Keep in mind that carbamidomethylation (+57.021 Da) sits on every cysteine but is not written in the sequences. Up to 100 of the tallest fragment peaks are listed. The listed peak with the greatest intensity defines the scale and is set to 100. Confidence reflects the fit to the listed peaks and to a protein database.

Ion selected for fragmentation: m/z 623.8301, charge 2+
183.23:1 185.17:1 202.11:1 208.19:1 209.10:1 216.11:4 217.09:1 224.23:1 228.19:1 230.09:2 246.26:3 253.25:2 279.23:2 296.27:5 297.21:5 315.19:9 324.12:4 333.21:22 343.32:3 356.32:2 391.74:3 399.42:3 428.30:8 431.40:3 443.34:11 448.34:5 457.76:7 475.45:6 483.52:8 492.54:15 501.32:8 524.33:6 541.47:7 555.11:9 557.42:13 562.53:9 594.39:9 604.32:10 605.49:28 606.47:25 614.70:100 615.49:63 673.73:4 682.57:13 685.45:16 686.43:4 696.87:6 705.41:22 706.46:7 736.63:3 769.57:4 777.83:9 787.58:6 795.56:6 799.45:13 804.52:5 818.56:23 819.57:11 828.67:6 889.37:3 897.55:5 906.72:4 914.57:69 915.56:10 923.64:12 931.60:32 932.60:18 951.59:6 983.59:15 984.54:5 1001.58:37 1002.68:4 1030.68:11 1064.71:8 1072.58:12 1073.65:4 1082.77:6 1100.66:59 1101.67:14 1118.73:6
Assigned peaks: 614.70 prec-H2O++ | 914.57 b(7)+ | 1100.66 b(9)+ | 1001.58 b(8)+ | 333.21 y(3)+ | 685.45 b(5)+ | 983.59 b(8)-H2O+ | 1101.67 b(9)+ iso1 | 799.45 b(6)+ | 557.42 b(4)+ | 1072.58 a(9)+ | 443.34 b(3)+ | 915.56 b(7)+ iso1 | 315.19 y(3)-H2O+ | 501.32 b(8)++ | 1064.71 y(9)+ | 951.59 y(8)+ | 897.55 b(7)-NH3+ | 804.52 y(7)+ | 448.34 y(4)+ | 296.27 b(2)+ | 1002.68 b(8)+ iso1 | 686.43 b(5)+ iso1 | 246.26 y(2)+ | 279.23 b(2)-NH3+ | 183.23 b(1)+
What it could be:
#1 [Delta:H(2)C(2)]-RLFNQNDSVK: 0.85
PTMs: an acetaldehyde adduct on the N-terminus
Monoisotopic mass: 1245.6466 Da
Bond coverage: 9 of 9
Protein match: 5-methyltetrahydropteroyltriglutamate--homocysteine methyltransferase (metE, A6QE38)
Protein's organism: Staphylococcus aureus
Measured neutral mass: 1245.646 Da
Order not fixed by the main ion series: none

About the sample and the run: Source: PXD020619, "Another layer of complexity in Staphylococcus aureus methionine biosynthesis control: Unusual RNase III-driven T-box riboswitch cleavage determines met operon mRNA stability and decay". Organism(s): Staphylococcus aureus subsp. aureus str. Newman. The sample: strain: Newman; material: cells; medium: chemically defined medium without methionine; treatment: methionine addition after methionine deprivation; dose: 10 mM methionine. Enzyme used for proteolysis: trypsin. Low-resolution MS/MS; allow 0.5 m/z on fragment masses.